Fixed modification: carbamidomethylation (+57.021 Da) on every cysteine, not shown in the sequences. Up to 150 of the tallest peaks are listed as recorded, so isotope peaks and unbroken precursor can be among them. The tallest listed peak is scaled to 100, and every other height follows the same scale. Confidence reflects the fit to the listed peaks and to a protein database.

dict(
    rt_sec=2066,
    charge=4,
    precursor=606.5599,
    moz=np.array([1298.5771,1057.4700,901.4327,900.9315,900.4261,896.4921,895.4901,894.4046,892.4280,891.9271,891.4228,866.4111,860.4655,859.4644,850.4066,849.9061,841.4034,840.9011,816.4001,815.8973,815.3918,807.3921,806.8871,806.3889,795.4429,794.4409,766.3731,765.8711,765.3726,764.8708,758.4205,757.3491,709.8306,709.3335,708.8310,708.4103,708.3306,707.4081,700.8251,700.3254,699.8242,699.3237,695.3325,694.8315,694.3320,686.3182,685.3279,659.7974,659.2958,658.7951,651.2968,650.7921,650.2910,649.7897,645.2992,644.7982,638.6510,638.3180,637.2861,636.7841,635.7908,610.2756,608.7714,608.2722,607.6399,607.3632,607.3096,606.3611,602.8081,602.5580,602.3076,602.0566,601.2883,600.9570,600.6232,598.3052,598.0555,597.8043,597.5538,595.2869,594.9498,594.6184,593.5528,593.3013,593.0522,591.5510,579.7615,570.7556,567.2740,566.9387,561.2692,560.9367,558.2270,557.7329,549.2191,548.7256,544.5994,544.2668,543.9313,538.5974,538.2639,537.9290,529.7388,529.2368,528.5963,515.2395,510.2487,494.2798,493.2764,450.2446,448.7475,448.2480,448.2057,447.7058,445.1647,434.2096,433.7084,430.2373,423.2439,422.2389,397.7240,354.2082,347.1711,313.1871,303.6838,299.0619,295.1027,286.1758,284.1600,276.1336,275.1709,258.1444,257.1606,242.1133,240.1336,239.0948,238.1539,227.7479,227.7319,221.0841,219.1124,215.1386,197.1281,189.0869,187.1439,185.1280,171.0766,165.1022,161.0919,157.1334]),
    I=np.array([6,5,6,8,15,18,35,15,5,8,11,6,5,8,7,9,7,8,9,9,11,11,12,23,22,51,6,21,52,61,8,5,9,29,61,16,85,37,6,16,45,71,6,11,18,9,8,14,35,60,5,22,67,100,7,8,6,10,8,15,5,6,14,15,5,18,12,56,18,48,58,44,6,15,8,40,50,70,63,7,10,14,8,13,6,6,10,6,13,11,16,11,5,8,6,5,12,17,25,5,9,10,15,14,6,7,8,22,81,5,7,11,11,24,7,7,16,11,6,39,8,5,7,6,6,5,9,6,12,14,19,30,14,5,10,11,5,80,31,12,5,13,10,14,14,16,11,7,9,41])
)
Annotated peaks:
mz,ion
157.13,a2
161.09,int TS-CO
171.08,int TS-H2O
185.13,b2
187.14,int LT-CO
189.09,int TS
197.13,int LT-H2O
215.14,int LT
219.11,int AF
257.16,y2-H2O
258.14,y2-NH3
275.17,y2
276.13,int FQ
286.18,int TLA
303.68,y5++
313.19,b3
347.17,int AFQ
354.21,y6++
397.72,y7++
422.24,y3
423.24,y3 M+1
445.16,int HCF
447.71,b7++
448.21,b7++ M+1
448.25,y8++
448.75,y8++ M+1
450.24,b4
493.28,y4
494.28,y4 M+1
510.25,b13+++
529.24,b8++
529.74,b8++ M+1
543.93,b14+++
544.27,b14+++ M+1
544.60,b14+++ M+2
570.76,b9-H2O++
579.76,b9++
602.06,precursor-H2O++++
602.31,precursor-NH3++++
602.56,precursor-NH3++++ M+1
602.81,precursor-NH3++++ M+2
608.27,b10++
608.77,b10++ M+1
610.28,b5
649.79,b11-H2O++
650.29,b11-H2O++ M+1
650.79,b11-H2O++ M+2
651.30,b11-H2O++ M+3
658.80,b11++
659.30,b11++ M+1
659.80,b11++ M+2
699.32,b12-H2O++
699.82,b12-H2O++ M+1
700.33,b12-H2O++ M+2
700.83,b12-H2O++ M+3
707.41,y6
708.33,b12++
708.41,y6 M+1
708.83,b12++ M+1
709.33,b12++ M+2
709.83,b12++ M+3
757.35,b6
764.87,b13++
765.37,b13++ M+1
765.87,b13++ M+2
766.37,b13++ M+3
794.44,y7
795.44,y7 M+1
806.39,b14-H2O++
806.89,b14-H2O++ M+1
807.39,b14-H2O++ M+2
815.39,b14++
815.90,b14++ M+1
816.40,b14++ M+2
849.91,b15-H2O++
850.41,b15-H2O++ M+1
866.41,a7
894.40,b7
895.49,y8
896.49,y8 M+1
900.43,b16-H2O++
900.93,b16-H2O++ M+1
901.43,b16-H2O++ M+2
1057.47,b8
1298.58,b11-H2O
Best hit: AIQHCFHYTGTVLTSTLAFQK
ID confidence: very strong
Modifications: only the fixed ones
Elemental formula: C110H167N29O31S
Calculated monoisotopic mass: 2422.2104 Da
Explained intensity: 67%
Bond coverage: 18 of 20
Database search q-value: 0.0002
Observed mass: 2422.210 Da

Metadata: The protease used was trypsin. The fragmentation method was HCD.